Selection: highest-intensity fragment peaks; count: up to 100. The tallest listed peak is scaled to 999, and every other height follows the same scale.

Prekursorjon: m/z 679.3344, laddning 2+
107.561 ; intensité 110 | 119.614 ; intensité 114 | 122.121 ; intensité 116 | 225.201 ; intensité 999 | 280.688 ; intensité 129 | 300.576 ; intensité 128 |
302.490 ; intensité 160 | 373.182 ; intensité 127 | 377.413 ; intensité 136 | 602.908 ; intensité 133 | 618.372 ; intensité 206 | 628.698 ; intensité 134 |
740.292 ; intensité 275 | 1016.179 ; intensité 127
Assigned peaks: y5 (618.372); b3 (373.182); b6 (740.292)
Putative peptide: RTDHDDPAFKR (60%); something else (40%)
Precursor neutral mass: 1356.654 Da

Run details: The sample was taken from Homo sapiens. Sample conditions: material: Achilles tendon biopsy; clinical group: acute Achilles tendon rupture; method: C18 nanoLC, Q Exactive HF, data-dependent HCD. Protein cleavage by trypsin. Fragmentation used: HCD.